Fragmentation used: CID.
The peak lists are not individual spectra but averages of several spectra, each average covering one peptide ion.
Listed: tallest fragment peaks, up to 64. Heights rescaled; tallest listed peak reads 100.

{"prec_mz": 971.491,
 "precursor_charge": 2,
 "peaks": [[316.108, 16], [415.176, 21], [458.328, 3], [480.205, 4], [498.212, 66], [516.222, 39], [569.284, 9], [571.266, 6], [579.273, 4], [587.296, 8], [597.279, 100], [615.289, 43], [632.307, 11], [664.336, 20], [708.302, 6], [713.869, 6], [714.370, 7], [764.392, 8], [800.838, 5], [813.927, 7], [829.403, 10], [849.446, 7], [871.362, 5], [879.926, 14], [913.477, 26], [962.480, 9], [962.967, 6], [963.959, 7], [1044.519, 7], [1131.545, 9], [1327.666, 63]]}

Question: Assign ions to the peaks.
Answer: y5 (632.307), y8 +PAI (913.477), y9 +M (1044.519), y10 +S (1131.545), y12 +PV (1327.666), y12^2 (664.336), y13^2 +V (713.869), y14^2 +T (764.392), y15^2 +V (813.927), y16^2 +A (849.446), b3 +DEA (316.108), b4 +V (415.176), b5 +T (516.222), b6 +V (615.289), b5-18 (498.212), b6-18 (597.279), a6 (587.296), prec-18^2 (962.480), prec-17^2 (962.967), y13^2 iso1 (714.370)

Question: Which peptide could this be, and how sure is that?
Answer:
1) DEAVTVPVSMPAIYQGHK - 99%

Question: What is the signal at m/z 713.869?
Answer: It is y13^2 at m/z 713.869: the last 13 residues (VPVSMPAIYQGHK), charge 2+.

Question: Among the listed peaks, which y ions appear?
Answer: y5, y8, y9, y10, y12, y13, y14, y15 and y16.